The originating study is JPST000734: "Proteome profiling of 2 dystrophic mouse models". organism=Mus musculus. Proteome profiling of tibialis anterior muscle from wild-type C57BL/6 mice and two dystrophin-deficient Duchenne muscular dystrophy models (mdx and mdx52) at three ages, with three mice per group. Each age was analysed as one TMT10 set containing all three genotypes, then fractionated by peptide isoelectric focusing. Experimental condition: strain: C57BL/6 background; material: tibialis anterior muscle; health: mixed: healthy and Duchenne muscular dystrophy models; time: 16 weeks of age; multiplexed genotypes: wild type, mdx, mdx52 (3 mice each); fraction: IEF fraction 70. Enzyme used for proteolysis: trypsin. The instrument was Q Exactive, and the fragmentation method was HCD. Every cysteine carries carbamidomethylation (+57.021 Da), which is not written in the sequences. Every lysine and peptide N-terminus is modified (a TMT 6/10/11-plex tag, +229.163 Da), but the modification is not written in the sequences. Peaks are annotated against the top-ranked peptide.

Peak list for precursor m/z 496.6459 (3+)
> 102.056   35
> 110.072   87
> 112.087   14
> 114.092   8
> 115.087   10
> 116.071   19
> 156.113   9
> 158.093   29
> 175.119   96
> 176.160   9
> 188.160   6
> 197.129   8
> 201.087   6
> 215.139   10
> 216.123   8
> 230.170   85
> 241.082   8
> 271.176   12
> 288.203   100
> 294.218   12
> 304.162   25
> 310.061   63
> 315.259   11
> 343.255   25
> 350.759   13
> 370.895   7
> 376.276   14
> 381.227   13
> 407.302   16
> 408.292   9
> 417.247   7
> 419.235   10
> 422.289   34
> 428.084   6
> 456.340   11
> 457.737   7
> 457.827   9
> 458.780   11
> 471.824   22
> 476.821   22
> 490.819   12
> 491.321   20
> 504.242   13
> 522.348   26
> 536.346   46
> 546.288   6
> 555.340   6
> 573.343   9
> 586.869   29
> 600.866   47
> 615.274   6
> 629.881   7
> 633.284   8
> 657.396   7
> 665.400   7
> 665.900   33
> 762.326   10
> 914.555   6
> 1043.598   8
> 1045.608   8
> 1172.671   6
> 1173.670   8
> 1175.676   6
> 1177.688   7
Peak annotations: 175.119 y1 +R, 288.203 y2 +L, 417.247 y3 +E, 546.288 y4 +E, 573.343 y7(2+) +LKE, 343.255 b1 +L, 456.340 b2 +L, 407.302 b3(2+) +K, 471.824 b4(2+) +E, 536.346 b5(2+) +E, 600.866 b6(2+) +E, 158.093 y1-17, 271.176 y2-17, 315.259 a1, 102.056 E immonium, 112.087 R-17 immonium, 230.170 whole tag
Rank 1: LLKEEELR
Probability: 0.99
Elemental formula: C61[13C]8H120N14[15N]2O19 | Precursor mass error: +2.3 ppm | Intensity explained: 46% | Bond coverage: 7 of 7 | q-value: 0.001 | Source protein: Coiled-coil domain-containing protein 186 (Ccdc186, Q8C9S4) | Residues: 660-667 | Organism: Mus musculus | Precursor neutral mass: 1486.916 Da | Order taken from the database: none